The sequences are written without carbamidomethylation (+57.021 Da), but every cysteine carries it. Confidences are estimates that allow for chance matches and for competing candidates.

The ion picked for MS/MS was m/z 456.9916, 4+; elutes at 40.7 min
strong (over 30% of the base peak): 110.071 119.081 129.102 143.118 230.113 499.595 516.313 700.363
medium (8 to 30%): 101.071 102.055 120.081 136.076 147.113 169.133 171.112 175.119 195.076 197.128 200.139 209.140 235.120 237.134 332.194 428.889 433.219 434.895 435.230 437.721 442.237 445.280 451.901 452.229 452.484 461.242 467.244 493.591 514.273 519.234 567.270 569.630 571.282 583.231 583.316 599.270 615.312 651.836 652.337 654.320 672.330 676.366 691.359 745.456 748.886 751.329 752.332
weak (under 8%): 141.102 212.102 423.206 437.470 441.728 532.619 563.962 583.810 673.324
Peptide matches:
1) TQVPPHSVQVHTTTHR - 0.99
Modifications: none | Molecular formula: C78H125N27O24 | Intensity explained: 36% | Backbone bonds with an ion: 6 of 15 | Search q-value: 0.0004 | Neutral mass: 1823.937 Da | Order not fixed by the main ion series: T1-Q2, H6-T12, T13-H15
Peak labels:
175.12 y1 +R
514.27 y4 +TTH
651.84 y11^2
434.90 y11^3
700.36 y12^2 +P
467.24 y12^3
748.89 y13^2 +P
499.60 y13^3
532.62 y14^3 +V
230.11 b2 +TQ
691.36 y12-18^2
212.10 b2-18
101.07 imm. Q
110.07 imm. H
435.23 y11^3 isotope
652.34 y11^2 isotope

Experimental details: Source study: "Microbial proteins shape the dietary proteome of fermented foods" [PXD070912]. Experimental condition: material: tempeh; extract: SDS lysate, S-Trap tryptic peptides. Digest: trypsin. MS/MS on Orbitrap Exploris 480, fragmentation by HCD.